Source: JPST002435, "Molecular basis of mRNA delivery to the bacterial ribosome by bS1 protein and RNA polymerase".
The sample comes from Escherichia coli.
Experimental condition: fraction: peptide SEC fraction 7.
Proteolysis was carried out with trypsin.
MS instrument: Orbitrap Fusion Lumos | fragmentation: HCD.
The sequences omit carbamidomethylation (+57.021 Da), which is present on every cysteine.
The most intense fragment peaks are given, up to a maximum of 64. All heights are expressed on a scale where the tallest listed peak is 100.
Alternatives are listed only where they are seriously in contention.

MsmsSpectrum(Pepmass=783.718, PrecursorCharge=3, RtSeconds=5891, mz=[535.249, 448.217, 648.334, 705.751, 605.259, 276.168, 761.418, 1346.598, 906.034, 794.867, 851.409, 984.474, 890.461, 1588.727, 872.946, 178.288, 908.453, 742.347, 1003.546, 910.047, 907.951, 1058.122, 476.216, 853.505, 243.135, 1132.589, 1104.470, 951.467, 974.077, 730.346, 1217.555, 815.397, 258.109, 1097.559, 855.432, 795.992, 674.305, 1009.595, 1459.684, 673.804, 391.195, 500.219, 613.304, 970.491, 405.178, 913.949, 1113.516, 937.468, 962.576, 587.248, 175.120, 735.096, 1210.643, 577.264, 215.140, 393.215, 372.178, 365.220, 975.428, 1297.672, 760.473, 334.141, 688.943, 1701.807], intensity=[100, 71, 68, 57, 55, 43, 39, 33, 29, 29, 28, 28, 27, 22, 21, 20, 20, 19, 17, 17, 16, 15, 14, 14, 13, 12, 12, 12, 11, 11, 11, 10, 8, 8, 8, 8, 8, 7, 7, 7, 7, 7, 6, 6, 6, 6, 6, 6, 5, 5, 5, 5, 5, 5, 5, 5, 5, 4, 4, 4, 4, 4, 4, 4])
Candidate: AGEFAEPICELELELLSGDTR
Estimated confidence: 0.99
Modifications: only the fixed ones | Calculated monoisotopic mass: 2348.1206 Da | Backbone bonds with an ion: 17 of 20 | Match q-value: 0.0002 | From protein: Inorganic triphosphatase (ygiF, P30871) | Residues whose order the peaks leave open: A1-E3, P7-I8
Fragment ions: 175.12 is y1, 215.14 is internal-EL-CO, 243.14 is internal-EL, 258.11 is b3, 276.17 is y2, 334.14 is internal-GEF, 372.18 is internal-ELE, 391.20 is y3, 405.18 is b4, 448.22 is y4, 476.22 is b5, 500.22 is internal-EPIC, 535.25 is y5, 577.26 is a6, 587.25 is b6-H2O, 605.26 is b6, 613.30 is internal-PICEL, 648.33 is y6, 742.35 is internal-PICELE, 761.42 is y7, 815.40 is b8, 872.95 is y15^2+, 890.46 is y8, 937.47 is y16^2+, 975.43 is b9, 1003.55 is y9, 1104.47 is b10, 1132.59 is y10, 1217.56 is b11, 1346.60 is b12, 1459.68 is b13, 1588.73 is b14, 1701.81 is b15